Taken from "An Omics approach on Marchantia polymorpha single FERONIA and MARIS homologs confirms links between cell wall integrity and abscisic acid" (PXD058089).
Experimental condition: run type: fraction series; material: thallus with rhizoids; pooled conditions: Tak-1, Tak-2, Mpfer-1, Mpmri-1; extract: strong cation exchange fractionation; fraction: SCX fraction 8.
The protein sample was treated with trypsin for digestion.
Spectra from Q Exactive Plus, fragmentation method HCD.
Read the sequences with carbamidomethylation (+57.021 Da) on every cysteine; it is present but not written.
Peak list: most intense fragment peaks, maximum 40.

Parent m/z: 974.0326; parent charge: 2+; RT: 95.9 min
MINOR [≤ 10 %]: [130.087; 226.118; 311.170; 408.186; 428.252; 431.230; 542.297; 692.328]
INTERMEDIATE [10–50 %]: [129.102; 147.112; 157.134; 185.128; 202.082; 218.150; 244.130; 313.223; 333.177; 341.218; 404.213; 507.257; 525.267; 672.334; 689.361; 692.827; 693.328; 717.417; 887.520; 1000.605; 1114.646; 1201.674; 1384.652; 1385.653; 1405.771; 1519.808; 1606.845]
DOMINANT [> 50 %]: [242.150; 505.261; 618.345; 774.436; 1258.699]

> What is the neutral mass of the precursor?
By the relation M = (m/z − 1.00728) × 2, M is 1946.051 Da.

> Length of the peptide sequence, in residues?
It contains 20 residues.

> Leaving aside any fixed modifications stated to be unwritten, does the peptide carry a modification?
The answer is no.

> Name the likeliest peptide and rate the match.
AIGVSNFGSNLLGVITADAK (99%)

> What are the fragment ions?
129.10 = y1-H2O | 130.09 = y1-NH3 | 147.11 = y1 | 157.13 = a2 | 185.13 = b2 | 202.08 = int. SN | 218.15 = y2 | 226.12 = int. GVS-H2O | 242.15 = b3 | 244.13 = int. GVS | 313.22 = a4 | 333.18 = y3 | 341.22 = b4 | 404.21 = y4 | 428.25 = b5 | 505.26 = y5 | 525.27 = b6-NH3 | 542.30 = b6 | 618.35 = y6 | 672.33 = b7-NH3 | 689.36 = b7 | 717.42 = y7 | 774.44 = y8 | 887.52 = y9 | 1000.61 = y10 | 1114.65 = y11 | 1201.67 = y12 | 1258.70 = y13 | 1405.77 = y14 | 1519.81 = y15 | 1606.85 = y16